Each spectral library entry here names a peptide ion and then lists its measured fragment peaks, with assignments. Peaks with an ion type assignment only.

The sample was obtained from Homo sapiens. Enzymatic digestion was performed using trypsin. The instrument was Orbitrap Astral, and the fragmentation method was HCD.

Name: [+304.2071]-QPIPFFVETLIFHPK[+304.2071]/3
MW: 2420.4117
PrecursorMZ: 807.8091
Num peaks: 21
110.071 29 Imm-H
120.080 12 Imm-F
217.135 15 int PF-CO
245.128 21 int PF
305.213 8 tag ion
392.197 26 int PFF
405.276 8 a1
433.273 57 b1
451.317 12 y1
491.265 12 int PFFV
548.371 100 y2
615.419 7 a3
643.407 65 b3
685.431 22 y3
721.353 5 int PFFVET
832.504 6 y4
887.531 13 b5
945.587 6 y5
1034.596 9 b6
1262.718 8 b8
1387.820 9 y9
Certainty: 99%

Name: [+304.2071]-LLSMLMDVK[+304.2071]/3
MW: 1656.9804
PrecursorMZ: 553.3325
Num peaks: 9
418.296 45 b1
451.321 81 y1
600.399 52 b3-H2O
618.416 26 b3
665.421 48 y3
721.461 7 a4
749.453 100 b4
862.532 36 b5
1108.604 24 b7
Certainty: 99%

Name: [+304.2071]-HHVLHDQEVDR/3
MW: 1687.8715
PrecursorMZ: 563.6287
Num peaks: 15
110.071 100 Imm-H
158.091 22 y1-NH3
175.119 18 y1
290.144 16 y2
290.172 60 b2²⁺
339.702 30 b3²⁺
442.273 85 b1
449.701 32 y7²⁺
551.341 15 a2
561.315 13 b2-H2O
579.329 52 b2
646.318 31 y5
761.337 33 y6
898.405 44 y7
1110.548 15 y9
Certainty: 99%